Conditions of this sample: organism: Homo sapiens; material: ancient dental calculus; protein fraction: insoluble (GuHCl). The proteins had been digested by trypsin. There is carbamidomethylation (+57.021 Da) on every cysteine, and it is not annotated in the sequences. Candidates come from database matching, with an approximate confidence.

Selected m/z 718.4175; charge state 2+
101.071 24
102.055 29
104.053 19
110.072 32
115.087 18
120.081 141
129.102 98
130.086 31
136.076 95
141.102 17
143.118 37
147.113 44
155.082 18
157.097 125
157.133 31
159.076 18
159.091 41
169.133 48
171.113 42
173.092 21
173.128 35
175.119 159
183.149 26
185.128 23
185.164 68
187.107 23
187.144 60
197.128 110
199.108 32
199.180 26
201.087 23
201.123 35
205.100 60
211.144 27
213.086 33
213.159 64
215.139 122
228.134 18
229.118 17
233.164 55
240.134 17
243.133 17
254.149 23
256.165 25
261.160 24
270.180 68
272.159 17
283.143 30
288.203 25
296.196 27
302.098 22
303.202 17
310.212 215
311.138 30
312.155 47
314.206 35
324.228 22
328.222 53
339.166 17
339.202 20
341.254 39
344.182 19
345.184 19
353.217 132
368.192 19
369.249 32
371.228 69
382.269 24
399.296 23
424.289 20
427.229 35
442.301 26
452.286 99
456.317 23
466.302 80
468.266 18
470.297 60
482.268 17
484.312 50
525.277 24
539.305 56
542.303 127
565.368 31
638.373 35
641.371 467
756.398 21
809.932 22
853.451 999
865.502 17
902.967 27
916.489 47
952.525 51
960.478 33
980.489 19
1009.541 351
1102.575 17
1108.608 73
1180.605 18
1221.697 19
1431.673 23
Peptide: ITLVGVPDVPGAAAR
Probability correct: 0.99
Could also be: nothing close
Molecular formula: C64H110N18O19
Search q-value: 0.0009
What each peak is: 129.102 int VG-CO | 155.082 int PG | 157.097 int VG | 175.119 y1 | 185.164 int LV-CO | 187.144 a2 | 197.128 b2-H2O | 213.086 int PD | 213.159 int LV | 215.139 b2 | 254.149 int GVP | 256.165 int VGV | 270.180 int LVG | 296.196 int TLV-H2O | 310.212 b3-H2O | 312.155 int VPD | 314.206 int TLV | 328.222 b3 | 353.217 int VGVP | 368.192 int PGAAA | 369.249 int LVGV | 371.228 int TLVG | 427.229 y9++ | 456.317 a5 | 466.302 b5-H2O | 484.312 b5 | 525.277 y6-NH3 | 542.303 y6 | 565.368 b6-H2O | 641.371 y7 | 756.398 y8 | 853.451 y9 | 952.525 y10 | 1009.541 y11 | 1108.608 y12 | 1221.697 y13